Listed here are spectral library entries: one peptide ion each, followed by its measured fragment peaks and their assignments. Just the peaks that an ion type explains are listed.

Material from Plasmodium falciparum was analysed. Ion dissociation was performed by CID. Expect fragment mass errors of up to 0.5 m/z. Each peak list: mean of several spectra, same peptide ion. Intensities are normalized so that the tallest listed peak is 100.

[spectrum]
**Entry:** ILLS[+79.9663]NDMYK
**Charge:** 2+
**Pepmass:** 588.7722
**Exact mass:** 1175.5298
# MZ	norm. int. %	assignment
199.15	18	a2
227.19	21	b2
310.21	7	y2
340.42	3	b3
409.45	2	b4-H3PO4
426.74	11	y7-H3PO4++
441.41	5	y3
475.84	17	y7++
483.42	13	y8-H3PO4++
532.30	29	y8++
539.86	100	precursor-H3PO4++
556.23	10	y4
670.36	6	y5
671.41	2	y5 M+1
736.42	5	b6
739.41	9	y6-H3PO4
740.41	2	y6-H3PO4 M+1
769.50	7	b7-H3PO4
770.64	2	b7-H3PO4 M+1
837.37	22	y6
838.34	7	y6 M+1
852.42	66	y7-H3PO4
853.45	23	y7-H3PO4 M+1
950.43	57	y7
951.50	15	y7 M+1
965.57	5	y8-H3PO4
966.58	3	y8-H3PO4 M+1
1063.60	6	y8
1064.52	2	y8 M+1
Posterior probability: 99%